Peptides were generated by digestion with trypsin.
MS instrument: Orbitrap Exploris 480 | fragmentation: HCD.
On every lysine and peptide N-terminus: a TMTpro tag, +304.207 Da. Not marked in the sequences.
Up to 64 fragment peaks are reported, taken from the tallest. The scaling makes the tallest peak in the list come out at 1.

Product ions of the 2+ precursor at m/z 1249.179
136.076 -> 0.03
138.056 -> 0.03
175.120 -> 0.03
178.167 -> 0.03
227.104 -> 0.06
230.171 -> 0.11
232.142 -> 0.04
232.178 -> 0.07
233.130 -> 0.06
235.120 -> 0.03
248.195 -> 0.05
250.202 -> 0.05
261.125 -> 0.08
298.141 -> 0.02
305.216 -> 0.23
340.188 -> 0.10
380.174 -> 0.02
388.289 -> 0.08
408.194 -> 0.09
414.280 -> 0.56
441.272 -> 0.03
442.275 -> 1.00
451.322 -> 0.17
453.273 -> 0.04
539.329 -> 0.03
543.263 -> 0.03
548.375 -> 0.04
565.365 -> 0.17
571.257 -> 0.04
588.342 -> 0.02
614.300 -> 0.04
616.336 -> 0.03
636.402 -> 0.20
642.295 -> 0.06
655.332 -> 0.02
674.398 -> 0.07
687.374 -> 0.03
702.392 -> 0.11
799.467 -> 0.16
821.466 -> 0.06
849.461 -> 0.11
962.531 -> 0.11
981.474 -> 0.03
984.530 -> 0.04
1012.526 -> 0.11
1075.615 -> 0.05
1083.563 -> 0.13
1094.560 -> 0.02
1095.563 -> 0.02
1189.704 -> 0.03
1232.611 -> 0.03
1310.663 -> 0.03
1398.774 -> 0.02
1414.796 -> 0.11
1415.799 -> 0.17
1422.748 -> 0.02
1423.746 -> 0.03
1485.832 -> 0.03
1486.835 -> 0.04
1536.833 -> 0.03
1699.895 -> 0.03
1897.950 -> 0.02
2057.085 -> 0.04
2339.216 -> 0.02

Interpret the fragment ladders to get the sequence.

The uncharged mass of the precursor at m/z 1249.179 (2+) is 2496.343 Da.

The y series is read from the C-terminus and starts from water plus a proton (19.018):
y1 451.322: +432.304 = K(+304.21)
y2 565.365: +114.043 = N
y3 636.402: +71.037 = A
y4 799.467: +163.065 = Y
y5 962.531: +163.064 = Y
y6 1075.615: +113.084 = L/I
y ion 1414.796: +339.181 = residues left unassigned
y ion 1485.832: +71.036 = A
Remainder from the last y ion to MH+: 1011.52 = residues left unassigned

Reading from the N-terminal end, the b series starts at a proton (1.007):
b1 442.275: +441.268 = H with the terminal +304.21
b2 539.329: +97.054 = P
b3 702.392: +163.063 = Y
b4 849.461: +147.069 = F
b5 1012.526: +163.065 = Y
b6 1083.563: +71.037 = A
b ion 1422.748: +339.185 = residues left unassigned

Combined: HPYFYA[gap 339.185]LYYANK. These steps give only the mass of each gap. Any L could be I.

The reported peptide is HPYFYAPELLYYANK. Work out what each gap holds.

PEL accounts for the 339.185 gap (calc. 339.179).
The whole peptide comes to 2496.334 Da, against 2496.343 measured.

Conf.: 0.99
Peak annotations: 451.322 [y1], 565.365 [y2], 636.402 [y3], 799.467 [y4], 962.531 [y5], 1075.615 [y6], 1414.796 [y9], 1485.832 [y10], 442.275 [b1], 539.329 [b2], 702.392 [b3], 849.461 [b4], 1012.526 [b5], 1083.563 [b6], 655.332 [b8^2+], 1422.748 [b9], 414.280 [a1], 674.398 [a3], 821.466 [a4], 984.530 [a5], 227.104 [internal-PE], 233.130 [internal-PY-CO], 261.125 [internal-PY], 298.141 [internal-APE], 340.188 [internal-PEL], 408.194 [internal-PYF], 453.273 [internal-PELL], 571.257 [internal-PYFY], 616.336 [internal-PELLY], 642.295 [internal-PYFYA], 136.076 [imm Y], 305.216 [intact tag], 1415.799 [y9 isotope], 1423.746 [b9 isotope], 1486.835 [y10 isotope]